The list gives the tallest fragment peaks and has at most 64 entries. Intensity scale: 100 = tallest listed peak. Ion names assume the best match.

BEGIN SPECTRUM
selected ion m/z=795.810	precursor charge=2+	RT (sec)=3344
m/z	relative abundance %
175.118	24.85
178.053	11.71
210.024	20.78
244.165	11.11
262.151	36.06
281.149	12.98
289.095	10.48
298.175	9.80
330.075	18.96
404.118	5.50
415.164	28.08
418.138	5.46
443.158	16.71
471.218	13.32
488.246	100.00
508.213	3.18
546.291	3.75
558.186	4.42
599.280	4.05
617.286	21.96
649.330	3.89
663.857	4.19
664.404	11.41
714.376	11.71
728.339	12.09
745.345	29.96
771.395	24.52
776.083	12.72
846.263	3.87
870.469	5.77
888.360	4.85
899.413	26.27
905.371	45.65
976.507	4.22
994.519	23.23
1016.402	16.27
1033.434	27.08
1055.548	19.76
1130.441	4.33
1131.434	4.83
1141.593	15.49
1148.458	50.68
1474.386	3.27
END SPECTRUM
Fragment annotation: y1 +R 175.12; y2 +S 262.15; y4 +PE 488.25; y5 +E 617.29; y6 +Q 745.35; y7 +C[+57.0215] 905.37; y8 +Q 1033.43; y9 +D 1148.46; b3 +C[+39.9949]DA 330.08; b4 +I 443.16; b5 +D 558.19; b7 +QC[+57.0215] 846.26; y4-17 471.22; y5-18 599.28; y8-17 1016.40; y8-18^2+ 508.21; y9-18 1130.44; y9-17 1131.43; a4 415.16; internal-QC[+57.0215] 289.10; internal-C[+57.0215]QE 418.14
Best match: C[+39.9949]DAIDQC[+57.0215]QEPESR, probability 0.70
Neutral mass: 1589.605 Da

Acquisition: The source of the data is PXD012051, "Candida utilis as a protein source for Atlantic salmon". Source species: Salmo salar. Sample conditions: material: blood plasma. Proteins were digested with trypsin. Tandem mass spectra were obtained on Q Exactive.